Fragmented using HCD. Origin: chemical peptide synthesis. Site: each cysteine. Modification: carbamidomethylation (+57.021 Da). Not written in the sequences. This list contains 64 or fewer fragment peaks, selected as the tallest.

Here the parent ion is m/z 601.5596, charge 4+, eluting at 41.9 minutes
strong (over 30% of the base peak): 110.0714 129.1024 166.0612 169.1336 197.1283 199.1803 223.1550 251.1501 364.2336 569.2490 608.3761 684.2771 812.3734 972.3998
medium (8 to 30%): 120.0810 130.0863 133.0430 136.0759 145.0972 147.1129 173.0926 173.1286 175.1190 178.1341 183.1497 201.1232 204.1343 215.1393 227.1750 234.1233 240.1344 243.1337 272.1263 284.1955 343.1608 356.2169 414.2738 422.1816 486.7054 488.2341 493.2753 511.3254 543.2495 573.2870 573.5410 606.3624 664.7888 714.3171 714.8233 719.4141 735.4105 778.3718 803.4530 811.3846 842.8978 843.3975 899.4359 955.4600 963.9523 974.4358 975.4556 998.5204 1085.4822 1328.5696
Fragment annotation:
y1	175.1190
y3	422.1816
y4	569.2490
y5	684.2771
y6	812.3734
y7	972.3998
y7++	486.7054
y8	1085.4822
y8++	543.2495
y10	1328.5696
y10++	664.7888
y11++	714.3171
y12++	778.3718
y13++	842.8978
y14++	899.4359
y15++	963.9523
y18++++	573.2870
b2	251.1501
b3	364.2336
b5	606.3624
a2	223.1550
internal LL-CO	199.1803
internal LE-CO	215.1393
internal LL	227.1750
internal LE	243.1337
internal VNE	343.1608
internal LLE	356.2169
internal HLLE	493.2753
Imm-H	110.0714
Imm-F	120.0810
Imm-C(cam)	133.0430
y18++++ isotope	573.5410
y11++ isotope	714.8233
y13++ isotope	843.3975
Proposed peptide: IHLLELEKVNELCKDFCSR
How sure: firm, 99%
Mods: only the fixed ones; Chemical formula: C104H171N29O32S2; Precursor mass error: +0.3 ppm; Neutral mass: 2402.209 Da; Residues whose order the peaks leave open: N10-E11, C17-S18